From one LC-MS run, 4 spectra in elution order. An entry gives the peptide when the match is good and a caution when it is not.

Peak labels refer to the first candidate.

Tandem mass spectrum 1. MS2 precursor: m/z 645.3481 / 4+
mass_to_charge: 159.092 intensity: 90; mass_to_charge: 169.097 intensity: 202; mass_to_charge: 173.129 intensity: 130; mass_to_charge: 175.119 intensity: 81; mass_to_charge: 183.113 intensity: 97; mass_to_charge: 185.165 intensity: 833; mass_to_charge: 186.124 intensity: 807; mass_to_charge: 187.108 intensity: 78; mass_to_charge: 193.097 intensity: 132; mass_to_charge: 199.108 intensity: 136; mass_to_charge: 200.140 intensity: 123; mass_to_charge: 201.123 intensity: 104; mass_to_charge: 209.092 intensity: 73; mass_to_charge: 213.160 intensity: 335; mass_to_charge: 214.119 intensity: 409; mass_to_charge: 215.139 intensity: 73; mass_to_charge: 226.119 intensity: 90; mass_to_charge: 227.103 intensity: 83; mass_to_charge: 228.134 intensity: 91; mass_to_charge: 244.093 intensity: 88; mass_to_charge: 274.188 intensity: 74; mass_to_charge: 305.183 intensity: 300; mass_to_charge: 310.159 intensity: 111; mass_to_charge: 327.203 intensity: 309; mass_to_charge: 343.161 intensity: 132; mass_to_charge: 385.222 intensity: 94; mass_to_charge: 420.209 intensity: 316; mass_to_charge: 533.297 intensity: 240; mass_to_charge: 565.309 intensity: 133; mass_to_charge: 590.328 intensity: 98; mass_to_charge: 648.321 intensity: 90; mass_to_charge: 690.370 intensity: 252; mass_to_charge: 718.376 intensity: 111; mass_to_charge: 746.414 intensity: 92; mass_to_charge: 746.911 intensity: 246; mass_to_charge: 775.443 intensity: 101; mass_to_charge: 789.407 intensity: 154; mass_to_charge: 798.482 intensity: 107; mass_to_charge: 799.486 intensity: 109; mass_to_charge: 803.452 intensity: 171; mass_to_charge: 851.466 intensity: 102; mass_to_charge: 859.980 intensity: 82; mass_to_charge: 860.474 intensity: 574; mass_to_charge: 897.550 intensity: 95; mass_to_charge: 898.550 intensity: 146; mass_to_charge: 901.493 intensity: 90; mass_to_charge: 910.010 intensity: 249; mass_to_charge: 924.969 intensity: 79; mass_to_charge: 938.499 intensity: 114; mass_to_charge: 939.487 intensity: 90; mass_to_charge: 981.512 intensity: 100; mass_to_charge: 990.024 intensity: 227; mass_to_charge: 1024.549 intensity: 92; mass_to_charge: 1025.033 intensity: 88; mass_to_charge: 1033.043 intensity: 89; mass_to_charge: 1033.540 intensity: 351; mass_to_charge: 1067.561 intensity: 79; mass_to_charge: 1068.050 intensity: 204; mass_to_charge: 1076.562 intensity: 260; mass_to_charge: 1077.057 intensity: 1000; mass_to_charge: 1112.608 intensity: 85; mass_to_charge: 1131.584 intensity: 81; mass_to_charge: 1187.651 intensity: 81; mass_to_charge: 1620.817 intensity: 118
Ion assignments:
VS-H2O internal	169.097
a(2)	185.165
VN-CO internal	186.124
VS internal	187.108
NL-CO internal	200.140
b(2)	213.160
VN internal	214.119
NL internal	228.134
y(3)	305.183
b(3)	327.203
y(4)	420.209
y(5)	533.297
y(6)	648.321
y(12)(2+)	690.370
y(19)(3+)	718.376
y(13)(2+)	746.911
y(21)(3+)	789.407
y(14)(2+)	803.452
y(15)-H2O(2+)	851.466
y(15)(2+)	860.474
y(16)-NH3(2+)	901.493
y(16)(2+)	910.010
y(8)	939.487
y(17)-NH3(2+)	981.512
y(17)(2+)	990.024
y(18)-NH3(2+)	1025.033
y(18)(2+)	1033.540
y(19)-H2O(2+)	1068.050
y(19)(2+)	1077.057
Proposed peptide: IVNVSSC[Carbamidomethyl]VNLIGRINYKDIN[Deamidated]GTK - very strong
Share of listed intensity explained: 69%; Species: Drosophila melanogaster

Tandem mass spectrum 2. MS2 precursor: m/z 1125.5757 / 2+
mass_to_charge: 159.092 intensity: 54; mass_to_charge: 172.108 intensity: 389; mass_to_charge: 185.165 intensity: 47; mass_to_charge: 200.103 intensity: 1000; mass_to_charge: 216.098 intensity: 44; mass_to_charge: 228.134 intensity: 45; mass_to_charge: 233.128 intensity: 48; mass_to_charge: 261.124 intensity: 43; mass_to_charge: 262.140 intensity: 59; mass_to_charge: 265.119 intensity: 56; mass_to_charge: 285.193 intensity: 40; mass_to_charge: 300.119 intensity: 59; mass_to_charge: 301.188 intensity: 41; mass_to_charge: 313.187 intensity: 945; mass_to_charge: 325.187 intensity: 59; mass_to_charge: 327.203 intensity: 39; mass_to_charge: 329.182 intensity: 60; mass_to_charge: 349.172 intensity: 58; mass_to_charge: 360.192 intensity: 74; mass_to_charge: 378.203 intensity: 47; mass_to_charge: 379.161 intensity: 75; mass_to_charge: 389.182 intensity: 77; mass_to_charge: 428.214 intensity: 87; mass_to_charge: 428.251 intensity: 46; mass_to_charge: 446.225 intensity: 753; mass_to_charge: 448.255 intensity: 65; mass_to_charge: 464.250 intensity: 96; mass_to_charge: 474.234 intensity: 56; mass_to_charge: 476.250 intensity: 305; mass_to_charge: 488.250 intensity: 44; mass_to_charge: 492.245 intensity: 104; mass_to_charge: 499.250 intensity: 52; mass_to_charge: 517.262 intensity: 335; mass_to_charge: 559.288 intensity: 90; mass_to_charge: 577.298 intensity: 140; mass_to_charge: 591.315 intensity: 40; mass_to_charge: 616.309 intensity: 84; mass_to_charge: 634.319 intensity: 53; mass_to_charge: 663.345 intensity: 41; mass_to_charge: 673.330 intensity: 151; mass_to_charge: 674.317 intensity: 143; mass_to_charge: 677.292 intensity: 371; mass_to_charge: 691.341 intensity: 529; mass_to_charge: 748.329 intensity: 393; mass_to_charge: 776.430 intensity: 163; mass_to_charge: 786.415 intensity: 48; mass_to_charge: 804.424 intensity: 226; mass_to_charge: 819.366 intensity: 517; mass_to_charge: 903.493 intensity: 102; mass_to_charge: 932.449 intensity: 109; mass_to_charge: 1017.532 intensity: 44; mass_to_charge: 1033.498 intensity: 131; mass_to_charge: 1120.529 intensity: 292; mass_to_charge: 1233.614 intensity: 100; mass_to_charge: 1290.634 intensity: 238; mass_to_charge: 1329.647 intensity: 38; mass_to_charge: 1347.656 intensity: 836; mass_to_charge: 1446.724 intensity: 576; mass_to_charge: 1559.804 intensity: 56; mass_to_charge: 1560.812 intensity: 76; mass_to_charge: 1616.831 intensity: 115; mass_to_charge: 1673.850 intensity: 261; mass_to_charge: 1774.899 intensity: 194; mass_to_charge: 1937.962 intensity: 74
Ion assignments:
a(2)	172.108
b(2)	200.103
TGG internal	216.098
GGI internal	228.134
y(2)	262.140
YT internal	265.119
a(3)	285.193
PSD internal	300.119
b(3)	313.187
GGIV internal	327.203
TGGI internal	329.182
y(3)	349.172
LYT-H2O internal	360.192
LYT internal	378.203
YTGG internal	379.161
y(4)-H2O	428.214
y(4)	446.225
a(4)	448.255
b(4)	476.250
y(5)-H2O	499.250
y(5)	517.262
b(5)-H2O	559.288
b(5)	577.298
b(6)-H2O	616.309
b(6)	634.319
a(7)	663.345
b(7)-H2O	673.330
y(6)	677.292
b(7)	691.341
y(7)	748.329
a(8)	776.430
b(8)-H2O	786.415
b(8)	804.424
y(8)	819.366
b(9)	903.493
y(9)	932.449
b(11)	1017.532
y(10)	1033.498
y(11)	1120.529
y(12)	1233.614
y(13)	1290.634
y(14)-H2O	1329.647
y(14)	1347.656
y(15)	1446.724
y(16)	1559.804
y(16) iso1	1560.812
y(17)	1616.831
y(18)	1673.850
y(19)	1774.899
y(20)	1937.962
Proposed peptide: [Carbamidomethyl]-AALYTGGIVGGLSTIAAC[Carbamidomethyl]APSDK - moderate

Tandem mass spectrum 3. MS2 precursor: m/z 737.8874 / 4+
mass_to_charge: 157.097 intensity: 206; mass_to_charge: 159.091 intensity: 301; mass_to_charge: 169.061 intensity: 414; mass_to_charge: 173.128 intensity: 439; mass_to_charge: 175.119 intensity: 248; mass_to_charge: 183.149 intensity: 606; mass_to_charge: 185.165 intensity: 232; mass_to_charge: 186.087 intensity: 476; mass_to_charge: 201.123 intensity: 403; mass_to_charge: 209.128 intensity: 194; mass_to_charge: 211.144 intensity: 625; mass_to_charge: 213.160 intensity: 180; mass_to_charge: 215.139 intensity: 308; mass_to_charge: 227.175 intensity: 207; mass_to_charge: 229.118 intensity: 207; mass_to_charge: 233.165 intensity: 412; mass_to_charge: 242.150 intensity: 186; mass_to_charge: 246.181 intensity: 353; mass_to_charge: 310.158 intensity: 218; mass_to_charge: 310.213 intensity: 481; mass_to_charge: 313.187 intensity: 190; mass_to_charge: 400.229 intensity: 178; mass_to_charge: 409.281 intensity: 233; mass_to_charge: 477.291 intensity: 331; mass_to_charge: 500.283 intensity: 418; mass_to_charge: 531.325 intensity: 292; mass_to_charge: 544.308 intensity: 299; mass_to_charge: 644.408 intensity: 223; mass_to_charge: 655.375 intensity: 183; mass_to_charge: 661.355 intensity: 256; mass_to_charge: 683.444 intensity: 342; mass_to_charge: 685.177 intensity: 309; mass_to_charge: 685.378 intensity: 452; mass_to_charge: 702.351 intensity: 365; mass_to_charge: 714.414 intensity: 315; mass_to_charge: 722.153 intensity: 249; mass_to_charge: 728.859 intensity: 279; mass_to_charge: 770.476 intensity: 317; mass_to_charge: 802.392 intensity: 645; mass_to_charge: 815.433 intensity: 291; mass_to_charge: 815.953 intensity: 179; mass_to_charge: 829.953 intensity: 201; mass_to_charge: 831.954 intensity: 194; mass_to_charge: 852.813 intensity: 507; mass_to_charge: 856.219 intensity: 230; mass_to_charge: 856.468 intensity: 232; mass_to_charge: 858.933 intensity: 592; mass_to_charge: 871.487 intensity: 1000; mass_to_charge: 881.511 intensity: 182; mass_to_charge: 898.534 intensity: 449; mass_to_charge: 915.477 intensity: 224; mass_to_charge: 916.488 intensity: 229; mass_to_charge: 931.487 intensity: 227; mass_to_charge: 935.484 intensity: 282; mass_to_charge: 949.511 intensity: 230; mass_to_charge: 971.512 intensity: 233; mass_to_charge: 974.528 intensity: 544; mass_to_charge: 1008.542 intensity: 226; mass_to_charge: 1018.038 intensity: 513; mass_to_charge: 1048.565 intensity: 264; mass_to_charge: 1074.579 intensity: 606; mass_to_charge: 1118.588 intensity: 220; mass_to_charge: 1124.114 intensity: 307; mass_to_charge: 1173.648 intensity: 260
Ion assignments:
b(2)	157.097
y(3)(2+)	173.128
y(2)	246.181
NVV internal	313.187
y(6)	661.355
y(13)(2+)	728.859
y(14)(2+)	802.392
y(15)(2+)	858.933
y(8)	871.487
y(16)(2+)	915.477
b(9)	971.512
y(9)	1008.542
b(10)	1118.588
Proposed peptide: GVLTTEKQNFLLFDMTTHPLSDNVVK at M+1 - strong
Share of listed intensity explained: 23%; Species: Drosophila melanogaster

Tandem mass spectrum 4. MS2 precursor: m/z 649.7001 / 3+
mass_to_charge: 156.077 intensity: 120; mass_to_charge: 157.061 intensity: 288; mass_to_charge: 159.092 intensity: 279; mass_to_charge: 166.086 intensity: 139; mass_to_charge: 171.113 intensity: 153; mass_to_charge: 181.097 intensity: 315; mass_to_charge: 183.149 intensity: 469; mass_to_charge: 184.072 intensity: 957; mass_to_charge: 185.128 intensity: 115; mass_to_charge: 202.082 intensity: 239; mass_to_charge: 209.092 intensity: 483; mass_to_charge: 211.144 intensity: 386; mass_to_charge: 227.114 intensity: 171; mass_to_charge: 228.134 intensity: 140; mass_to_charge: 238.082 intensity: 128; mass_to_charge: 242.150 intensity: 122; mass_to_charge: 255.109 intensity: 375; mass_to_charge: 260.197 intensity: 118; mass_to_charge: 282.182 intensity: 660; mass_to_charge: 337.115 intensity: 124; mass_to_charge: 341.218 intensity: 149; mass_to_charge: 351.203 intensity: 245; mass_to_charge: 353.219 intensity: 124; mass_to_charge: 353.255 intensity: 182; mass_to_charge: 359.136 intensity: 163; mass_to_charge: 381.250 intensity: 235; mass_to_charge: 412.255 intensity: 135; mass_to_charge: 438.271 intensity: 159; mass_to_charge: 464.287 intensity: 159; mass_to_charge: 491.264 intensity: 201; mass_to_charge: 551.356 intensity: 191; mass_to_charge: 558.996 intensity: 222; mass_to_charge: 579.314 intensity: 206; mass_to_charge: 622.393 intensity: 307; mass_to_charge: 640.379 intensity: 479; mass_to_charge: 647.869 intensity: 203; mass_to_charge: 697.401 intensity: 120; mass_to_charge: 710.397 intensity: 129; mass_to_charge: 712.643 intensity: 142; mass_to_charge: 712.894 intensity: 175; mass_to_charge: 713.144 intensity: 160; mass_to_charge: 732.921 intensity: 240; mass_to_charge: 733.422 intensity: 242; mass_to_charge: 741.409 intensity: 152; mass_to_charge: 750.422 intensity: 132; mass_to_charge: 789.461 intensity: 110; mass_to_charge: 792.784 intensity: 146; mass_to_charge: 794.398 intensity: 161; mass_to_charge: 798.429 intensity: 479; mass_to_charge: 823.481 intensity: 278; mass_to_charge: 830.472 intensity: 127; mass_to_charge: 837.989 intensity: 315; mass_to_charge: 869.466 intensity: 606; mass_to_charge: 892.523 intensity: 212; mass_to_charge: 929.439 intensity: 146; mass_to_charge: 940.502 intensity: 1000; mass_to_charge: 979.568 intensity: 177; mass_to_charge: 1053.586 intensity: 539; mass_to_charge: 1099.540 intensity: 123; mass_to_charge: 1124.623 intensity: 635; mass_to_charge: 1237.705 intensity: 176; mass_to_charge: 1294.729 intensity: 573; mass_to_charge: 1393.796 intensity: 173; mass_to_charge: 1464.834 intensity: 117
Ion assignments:
AV internal	171.113
PL-CO internal	183.149
b(2)-H2O	184.072
LA internal	185.128
b(2)	202.082
PL internal	211.144
AVG internal	228.134
GLA internal	242.150
b(3)-H2O	255.109
y(2)	260.197
APL internal	282.182
LAVG internal	341.218
APLA internal	353.219
PLAV internal	381.250
PLAVG internal	438.271
y(4)	491.264
PLAVGL internal	551.356
y(17)(3+)	558.996
y(13)(2+)	647.869
y(14)(2+)	697.401
y(15)(2+)	732.921
y(15)(2+) iso1	733.422
y(6)	741.409
y(16)(2+)	789.461
y(7)	798.429
y(17)(2+)	837.989
y(8)	869.466
y(9)	940.502
y(10)	1053.586
y(11)	1124.623
y(12)	1237.705
y(13)	1294.729
y(14)	1393.796
y(15)	1464.834
Proposed peptide: [Carbamidomethyl]-GSAPLAVGLAIAAGHLC[Carbamidomethyl]AIK - weak

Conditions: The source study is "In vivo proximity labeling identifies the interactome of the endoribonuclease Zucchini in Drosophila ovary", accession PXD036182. Sample source (organism): Drosophila melanogaster. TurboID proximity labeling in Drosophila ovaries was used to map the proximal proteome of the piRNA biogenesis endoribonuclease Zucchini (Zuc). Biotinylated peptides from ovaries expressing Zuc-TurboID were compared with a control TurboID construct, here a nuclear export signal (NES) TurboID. Conditions of this sample: material: ovary; genotype: transgenic Zucchini-TurboID; treatment: bait: Zucchini-TurboID; extract: streptavidin-enriched biotinylated peptides. Cleaved with trypsin. Instrument: Orbitrap Eclipse, HCD.